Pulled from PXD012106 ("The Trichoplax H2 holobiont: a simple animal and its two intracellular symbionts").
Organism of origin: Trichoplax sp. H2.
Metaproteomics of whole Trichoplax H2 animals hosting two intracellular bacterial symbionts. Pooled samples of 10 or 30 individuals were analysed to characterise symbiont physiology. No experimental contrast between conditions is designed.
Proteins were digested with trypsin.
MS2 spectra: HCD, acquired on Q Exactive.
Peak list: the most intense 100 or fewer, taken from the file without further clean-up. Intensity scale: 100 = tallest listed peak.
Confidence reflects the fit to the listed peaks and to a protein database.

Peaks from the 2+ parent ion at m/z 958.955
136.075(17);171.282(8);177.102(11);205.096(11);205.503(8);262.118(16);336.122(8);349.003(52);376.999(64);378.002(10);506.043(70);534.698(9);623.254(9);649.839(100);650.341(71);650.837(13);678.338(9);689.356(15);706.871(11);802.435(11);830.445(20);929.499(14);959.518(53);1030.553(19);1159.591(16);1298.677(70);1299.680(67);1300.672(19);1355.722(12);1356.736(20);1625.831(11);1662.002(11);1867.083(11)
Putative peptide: GFGYADFETVADAQNAIK, fairly high
Calculated monoisotopic mass: 1915.8952 Da
Explained intensity: 12%
Cleavages seen: 5 of 17
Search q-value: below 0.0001
Order not shown by the fragments: G1-F2, Y4-F7, V10-K18
Annotation: 929.499 -> y9 | 1030.553 -> y10 | 1159.591 -> y11 | 205.096 -> b2 | 262.118 -> b3 | 177.102 -> a2 | 136.075 -> Y immonium